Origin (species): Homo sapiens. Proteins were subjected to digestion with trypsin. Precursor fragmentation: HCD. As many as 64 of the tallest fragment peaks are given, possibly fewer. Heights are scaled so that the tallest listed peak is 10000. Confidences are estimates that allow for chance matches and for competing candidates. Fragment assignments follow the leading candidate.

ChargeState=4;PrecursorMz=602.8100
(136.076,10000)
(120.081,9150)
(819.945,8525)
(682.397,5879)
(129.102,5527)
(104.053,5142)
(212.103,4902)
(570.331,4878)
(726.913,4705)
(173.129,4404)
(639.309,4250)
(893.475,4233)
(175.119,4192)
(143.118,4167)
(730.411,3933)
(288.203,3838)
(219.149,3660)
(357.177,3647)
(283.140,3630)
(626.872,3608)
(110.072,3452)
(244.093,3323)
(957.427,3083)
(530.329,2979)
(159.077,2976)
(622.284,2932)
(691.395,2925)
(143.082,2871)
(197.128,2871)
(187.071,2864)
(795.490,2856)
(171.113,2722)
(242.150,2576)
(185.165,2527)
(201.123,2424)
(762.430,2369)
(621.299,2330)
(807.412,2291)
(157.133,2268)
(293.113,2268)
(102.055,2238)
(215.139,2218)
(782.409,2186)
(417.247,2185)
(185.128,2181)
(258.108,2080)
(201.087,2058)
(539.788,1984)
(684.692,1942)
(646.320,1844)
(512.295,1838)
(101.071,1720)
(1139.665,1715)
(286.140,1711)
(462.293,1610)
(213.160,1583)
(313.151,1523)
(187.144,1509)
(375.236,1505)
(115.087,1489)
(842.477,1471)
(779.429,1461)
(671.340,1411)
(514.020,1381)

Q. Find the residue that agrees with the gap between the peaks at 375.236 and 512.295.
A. A gap of 137.059 fits histidine (H), residue mass 137.059.

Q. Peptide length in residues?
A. 22 residues long.

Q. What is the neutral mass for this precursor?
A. Take the m/z, subtract 1.00728, multiply what remains by 4, and you get 2407.211 Da.

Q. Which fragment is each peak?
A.
* 101.071 = a1+
* 102.055 = E immonium
* 104.053 = M immonium
* 110.072 = H immonium
* 175.119 = y1+
* 244.093 = b2+
* 258.108 = N(+0.98)AA internal
* 283.140 = PNA internal
* 288.203 = y2+
* 357.177 = b3+
* 375.236 = y3+
* 462.293 = y8++
* 512.295 = y4+
* 570.331 = y10++
* 621.299 = b6-H2O+
* 622.284 = b6-NH3+
* 626.872 = y11++
* 639.309 = b6+
* 682.397 = y6+
* 684.692 = y19+++
* 691.395 = y12++
* 726.913 = y13++
* 762.430 = y14++
* 795.490 = y7+
* 819.945 = y15++

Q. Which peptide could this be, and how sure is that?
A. QDLPNAMN(+0.98)AAEITDKLGLHSLR [very high]

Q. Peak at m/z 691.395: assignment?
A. At m/z 691.395: y12++, corresponding to the last 12 residues (EITDKLGLHSLR), charge 2+.